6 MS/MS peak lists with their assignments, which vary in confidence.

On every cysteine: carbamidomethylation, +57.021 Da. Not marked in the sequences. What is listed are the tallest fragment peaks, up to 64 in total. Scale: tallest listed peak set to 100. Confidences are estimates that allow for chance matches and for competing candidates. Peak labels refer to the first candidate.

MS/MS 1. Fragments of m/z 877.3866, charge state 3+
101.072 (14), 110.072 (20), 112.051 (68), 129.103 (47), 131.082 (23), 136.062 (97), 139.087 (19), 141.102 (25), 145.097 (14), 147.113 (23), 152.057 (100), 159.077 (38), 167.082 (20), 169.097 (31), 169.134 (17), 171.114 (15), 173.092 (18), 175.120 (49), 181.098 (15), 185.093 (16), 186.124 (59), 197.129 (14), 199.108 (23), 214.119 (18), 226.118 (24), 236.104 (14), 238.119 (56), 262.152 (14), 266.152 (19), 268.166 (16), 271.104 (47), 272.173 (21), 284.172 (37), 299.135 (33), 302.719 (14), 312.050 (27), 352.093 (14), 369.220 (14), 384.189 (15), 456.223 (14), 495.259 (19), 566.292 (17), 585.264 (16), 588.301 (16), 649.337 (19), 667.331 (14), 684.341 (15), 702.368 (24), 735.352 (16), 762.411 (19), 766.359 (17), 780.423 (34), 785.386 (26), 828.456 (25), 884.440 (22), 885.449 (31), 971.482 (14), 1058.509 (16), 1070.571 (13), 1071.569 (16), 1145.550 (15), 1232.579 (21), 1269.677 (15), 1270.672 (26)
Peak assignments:
147.11  y(1)+
284.17  y(2)+
456.22  y(4)+
585.26  y(5)+
684.34  y(6)+
785.39  y(7)+
884.44  y(8)+
971.48  y(9)+
1058.51  y(10)+
1145.55  y(11)+
1232.58  y(12)+
159.08  b(2)+
129.10  y(1)-H2O+
384.19  y(7)-H2O++
735.35  y(15)-H3PO4++
299.14  b(4)-H3PO4+
495.26  b(6)-H3PO4+
566.29  b(7)-H3PO4+
780.42  b(9)-H3PO4+
131.08  a(2)+
268.17  int. PVA
352.09  int. PSS(ph)
110.07  imm H
885.45  y(8)+ iso1
Best candidate: SAAS(ph)PVATIPSS(ph)PASSSSVTVEGDHK picked at isotope +1
Posterior probability: 85%
Other possibilities: SAAS(ph)PVATIPS(ph)SPASSSSVTVEGDHK picked at isotope +1, 5%
The site of the modification is ambiguous.
Mods: phosphorylation on S4 and phosphorylation on S12
Explained intensity: 33%
Backbone bonds with an ion: 12 of 25

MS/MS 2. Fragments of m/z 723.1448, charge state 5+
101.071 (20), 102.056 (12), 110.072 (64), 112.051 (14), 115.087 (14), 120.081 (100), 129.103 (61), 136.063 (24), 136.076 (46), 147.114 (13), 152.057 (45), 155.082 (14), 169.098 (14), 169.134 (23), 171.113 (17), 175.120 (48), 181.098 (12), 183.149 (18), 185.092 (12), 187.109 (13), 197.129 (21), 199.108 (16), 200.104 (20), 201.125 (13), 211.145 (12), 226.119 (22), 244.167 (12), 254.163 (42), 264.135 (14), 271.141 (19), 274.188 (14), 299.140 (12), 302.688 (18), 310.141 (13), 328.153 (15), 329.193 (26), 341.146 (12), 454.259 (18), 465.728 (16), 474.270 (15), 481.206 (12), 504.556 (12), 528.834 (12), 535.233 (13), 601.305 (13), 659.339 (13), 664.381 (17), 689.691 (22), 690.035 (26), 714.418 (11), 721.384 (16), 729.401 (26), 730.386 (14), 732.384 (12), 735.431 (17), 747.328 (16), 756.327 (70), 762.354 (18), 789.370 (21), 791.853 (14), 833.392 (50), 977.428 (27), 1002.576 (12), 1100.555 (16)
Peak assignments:
175.12  y(1)+
329.19  y(3)+
601.31  y(6)+
789.37  y(8)+
977.43  y(10)+
756.33  y(16)++
504.56  y(16)+++
791.85  y(17)++
254.16  b(2)+
762.35  b(6)+
833.39  b(7)+
465.73  b(8)++
1100.56  b(10)+
747.33  y(16)-H2O++
664.38  b(6)-H3PO4+
1002.58  b(10)-H3PO4+
155.08  int. PG
169.10  int. AP
169.13  int. PV-CO
171.11  int. VA
181.10  int. PT-H2O
197.13  int. PV
199.11  int. PT
200.10  int. AQ
226.12  int. APG
271.14  int. AAQ
310.14  int. PTE-H2O
328.15  int. PTE
341.15  int. PGAD
659.34  int. PTEFLA
101.07  imm Q
102.06  imm E
110.07  imm H
120.08  imm F
Best candidate: RPS(ph)ILDAPVAPTEFLAAQAAPGADGHGMGMSANPGR picked at isotope +1
Posterior probability: 90%
Mods: phosphorylation on S3
Explained intensity: 60%
Backbone bonds with an ion: 12 of 35
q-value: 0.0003

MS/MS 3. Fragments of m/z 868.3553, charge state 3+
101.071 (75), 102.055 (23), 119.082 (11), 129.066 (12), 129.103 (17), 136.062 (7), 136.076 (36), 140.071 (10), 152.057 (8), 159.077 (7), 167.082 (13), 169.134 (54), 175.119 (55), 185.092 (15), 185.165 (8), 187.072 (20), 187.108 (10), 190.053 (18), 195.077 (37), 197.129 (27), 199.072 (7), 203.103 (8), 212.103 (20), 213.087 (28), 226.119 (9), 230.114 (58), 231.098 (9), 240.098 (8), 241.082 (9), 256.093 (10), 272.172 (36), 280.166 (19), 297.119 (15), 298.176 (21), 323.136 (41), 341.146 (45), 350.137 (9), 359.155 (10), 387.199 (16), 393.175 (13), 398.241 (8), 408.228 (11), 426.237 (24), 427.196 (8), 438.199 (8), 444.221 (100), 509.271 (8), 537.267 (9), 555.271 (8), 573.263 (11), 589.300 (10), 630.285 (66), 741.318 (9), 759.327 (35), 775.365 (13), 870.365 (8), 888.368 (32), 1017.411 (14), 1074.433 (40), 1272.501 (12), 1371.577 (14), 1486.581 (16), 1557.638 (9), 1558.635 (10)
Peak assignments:
175.12  y(1)+
387.20  y(3)+
444.22  y(4)+
573.26  y(5)+
630.29  y(6)+
759.33  y(7)+
888.37  y(8)+
1017.41  y(9)+
1074.43  y(10)+
231.10  b(2)+
359.16  b(3)+
427.20  y(4)-NH3+
741.32  y(7)-H2O+
870.37  y(8)-H2O+
1272.50  y(12)-H3PO4+
1371.58  y(13)-H3PO4+
1486.58  y(14)-H3PO4+
1557.64  y(15)-H3PO4+
213.09  b(2)-H2O+
341.15  b(3)-H2O+
438.20  b(4)-H2O+
537.27  b(5)-H2O+
102.06  a(1)+
203.10  a(2)+
159.08  int. AD-CO
169.13  int. PV-CO
187.07  int. AD
197.13  int. PV
212.10  int. TQ-H2O
226.12  int. QP
230.11  int. TQ
280.17  int. PVT-H2O
298.18  int. PVT
350.14  int. YAD
393.18  int. TQY
426.24  int. TQPV
589.30  int. PVTQY
101.07  imm Q
136.08  imm Y
1558.64  y(15)-H3PO4+ iso1
Best candidate: ETQPVTQYADVS(ph)EGEEEGEGPDR picked at isotope +1
Posterior probability: 95%
Mods: phosphorylation on S12
Explained intensity: 75%
Backbone bonds with an ion: 11 of 22
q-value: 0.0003

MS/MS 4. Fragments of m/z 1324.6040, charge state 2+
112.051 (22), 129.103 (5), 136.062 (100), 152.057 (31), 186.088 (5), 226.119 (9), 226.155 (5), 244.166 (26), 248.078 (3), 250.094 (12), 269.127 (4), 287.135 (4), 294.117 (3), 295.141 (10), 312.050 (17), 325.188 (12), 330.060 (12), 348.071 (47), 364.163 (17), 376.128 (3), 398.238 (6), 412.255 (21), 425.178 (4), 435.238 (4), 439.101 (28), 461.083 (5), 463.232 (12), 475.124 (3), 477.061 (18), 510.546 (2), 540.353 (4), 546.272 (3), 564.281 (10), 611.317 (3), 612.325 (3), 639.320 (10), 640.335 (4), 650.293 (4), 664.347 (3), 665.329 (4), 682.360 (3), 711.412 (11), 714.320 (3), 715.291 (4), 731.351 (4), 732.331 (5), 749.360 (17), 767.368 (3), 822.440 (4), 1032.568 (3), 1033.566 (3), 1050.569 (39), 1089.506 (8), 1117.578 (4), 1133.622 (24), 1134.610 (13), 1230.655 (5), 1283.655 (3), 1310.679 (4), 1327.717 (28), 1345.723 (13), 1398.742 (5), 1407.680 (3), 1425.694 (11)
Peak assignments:
244.17  y(2)+
412.26  y(4)+
540.35  y(5)+
711.41  y(7)+
1050.57  y(10)+
1425.69  y(13)+
186.09  b(2)+
287.14  b(3)+
129.10  y(1)-H2O+
226.16  y(2)-H2O+
822.44  y(8)-NH3+
1133.62  y(11)-H3PO4+
1230.66  y(12)-H3PO4+
1327.72  y(13)-H3PO4+
1407.68  y(13)-H2O+
1398.74  y(14)-H3PO4+
269.13  b(3)-H2O+
767.37  b(8)-H3PO4+
325.19  int. PQV
376.13  int. PPT(ph)
611.32  int. PQVTNA
639.32  int. PNQGNK
612.33  int. PQVTNA iso1
Best candidate: NATSS(ph)PQVTNAAPPT(ph)PNQGNKPAPK picked at isotope +1
Posterior probability: 50%
Other possibilities: NATS(ph)SPQVTNAAPPT(ph)PNQGNKPAPK picked at isotope +1, 35%; NATSSPQVT(ph)NAAPPT(ph)PNQGNKPAPK picked at isotope +1, 5%
The site of the modification is ambiguous.

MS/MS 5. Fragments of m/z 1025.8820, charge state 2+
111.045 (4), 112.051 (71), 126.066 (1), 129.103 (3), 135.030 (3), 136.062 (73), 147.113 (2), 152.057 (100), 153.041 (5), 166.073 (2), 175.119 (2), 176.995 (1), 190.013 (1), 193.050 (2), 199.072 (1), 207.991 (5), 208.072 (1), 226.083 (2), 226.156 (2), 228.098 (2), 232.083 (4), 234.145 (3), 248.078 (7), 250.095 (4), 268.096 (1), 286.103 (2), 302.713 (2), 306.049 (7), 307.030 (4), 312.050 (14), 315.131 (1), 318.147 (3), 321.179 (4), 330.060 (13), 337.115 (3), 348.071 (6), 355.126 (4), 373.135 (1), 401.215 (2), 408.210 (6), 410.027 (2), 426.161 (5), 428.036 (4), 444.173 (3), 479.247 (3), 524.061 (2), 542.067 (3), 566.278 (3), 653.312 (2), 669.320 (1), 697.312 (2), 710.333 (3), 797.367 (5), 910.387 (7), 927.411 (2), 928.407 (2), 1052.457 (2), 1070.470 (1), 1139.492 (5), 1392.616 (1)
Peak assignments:
147.11  y(1)+
234.15  y(2)+
321.18  y(3)+
408.21  y(4)+
479.25  y(5)+
566.28  y(6)+
653.31  y(7)+
710.33  y(8)+
797.37  y(9)+
1070.47  y(12)+
129.10  y(1)-H2O+
1052.46  y(12)-H2O+
1139.49  y(13)-H3PO4+
199.07  b(2)-H3PO4+
286.10  b(3)-H3PO4+
373.14  b(4)-H3PO4+
444.17  b(5)-H3PO4+
Best candidate: ES(ph)SSAASIS(ph)GSESGSSASSSK picked at isotope +1
Posterior probability: 20%
Other possibilities: ESSS(ph)AASIS(ph)GSESGSSASSSK picked at isotope +1, 15%; ESS(ph)SAASIS(ph)GSESGSSASSSK picked at isotope +1, 15%; ESSSAAS(ph)IS(ph)GSESGSSASSSK picked at isotope +1, 10%; something else, 40%
The site of the modification is ambiguous.

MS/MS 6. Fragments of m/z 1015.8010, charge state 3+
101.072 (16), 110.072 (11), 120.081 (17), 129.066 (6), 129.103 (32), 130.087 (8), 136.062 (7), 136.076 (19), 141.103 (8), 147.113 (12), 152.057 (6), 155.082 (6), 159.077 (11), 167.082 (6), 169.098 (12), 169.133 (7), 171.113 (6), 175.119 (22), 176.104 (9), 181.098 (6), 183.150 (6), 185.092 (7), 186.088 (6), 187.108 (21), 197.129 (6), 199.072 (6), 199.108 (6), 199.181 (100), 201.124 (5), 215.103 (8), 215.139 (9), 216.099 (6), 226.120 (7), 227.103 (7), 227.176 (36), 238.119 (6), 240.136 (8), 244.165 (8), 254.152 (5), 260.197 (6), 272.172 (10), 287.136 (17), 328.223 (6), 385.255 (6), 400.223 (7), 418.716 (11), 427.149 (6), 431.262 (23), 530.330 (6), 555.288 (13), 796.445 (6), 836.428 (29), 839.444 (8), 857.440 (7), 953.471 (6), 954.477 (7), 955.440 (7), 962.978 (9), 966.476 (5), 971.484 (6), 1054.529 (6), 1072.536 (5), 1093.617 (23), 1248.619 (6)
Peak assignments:
147.11  y(1)+
260.20  y(2)+
431.26  y(4)+
530.33  y(5)+
227.18  b(2)+
328.22  b(3)+
129.10  y(1)-H2O+
130.09  y(1)-NH3+
1072.54  y(12)-H3PO4+
971.48  b(10)-NH3+
199.18  a(2)+
287.14  int. TGQ
400.22  int. ITGQ
101.07  imm Q
110.07  imm H
136.08  imm Y
Best candidate: LITGQSSGLMGHGGPTSMYTNGGGS(ph)SVGNIK
Posterior probability: 90%
Mods: phosphorylation on S25
Explained intensity: 43%
Backbone bonds with an ion: 6 of 30

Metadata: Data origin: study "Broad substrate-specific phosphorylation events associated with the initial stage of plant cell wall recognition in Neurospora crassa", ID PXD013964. organism=Neurospora crassa. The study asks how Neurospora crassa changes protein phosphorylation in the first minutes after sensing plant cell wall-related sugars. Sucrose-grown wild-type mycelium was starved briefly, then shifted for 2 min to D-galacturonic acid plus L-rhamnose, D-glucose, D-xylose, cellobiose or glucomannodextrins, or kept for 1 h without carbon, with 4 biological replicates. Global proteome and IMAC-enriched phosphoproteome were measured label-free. The protease used was trypsin. Acquisition was done on Q Exactive.